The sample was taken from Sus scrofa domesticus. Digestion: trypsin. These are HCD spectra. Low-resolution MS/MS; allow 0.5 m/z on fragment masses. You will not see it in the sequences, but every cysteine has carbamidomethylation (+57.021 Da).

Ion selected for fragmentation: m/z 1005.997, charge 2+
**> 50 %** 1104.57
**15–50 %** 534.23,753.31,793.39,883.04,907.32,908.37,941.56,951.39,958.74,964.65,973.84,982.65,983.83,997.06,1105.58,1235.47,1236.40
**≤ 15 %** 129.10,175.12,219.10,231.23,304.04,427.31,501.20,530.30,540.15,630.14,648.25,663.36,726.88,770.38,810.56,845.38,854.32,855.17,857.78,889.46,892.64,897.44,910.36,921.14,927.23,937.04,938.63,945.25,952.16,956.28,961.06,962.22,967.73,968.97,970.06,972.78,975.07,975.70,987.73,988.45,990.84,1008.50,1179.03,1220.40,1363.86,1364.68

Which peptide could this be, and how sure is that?
  FVGTGGEKMPVDCVPVYR (0.99)

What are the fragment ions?
1104.57 is y9 | 1235.47 is y10 | 1105.58 is y9 iso1 | 793.39 is y6 | 997.06 is parent-H2O 2+ | 534.23 is y4 | 883.04 is y16 2+ | 1236.40 is y10 iso1 | 907.32 is b9 | 908.37 is y7 | 854.32 is y15 2+ | 648.25 is b7 | 219.10 is a2 | 630.14 is b7-H2O | 501.20 is b6-H2O | 175.12 is y1 | 889.46 is b9-H2O | 845.38 is y15-H2O 2+ | 304.04 is b3

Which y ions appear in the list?
y1, y4, y6, y7, y9, y10, y15 and y16.

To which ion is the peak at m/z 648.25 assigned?
m/z 648.25, ion b7, the first 7 residues (FVGTGGE), charge 1+.

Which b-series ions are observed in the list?
b3, b7 and b9.

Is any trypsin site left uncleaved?
No cut occurred after K8, so the count is 1.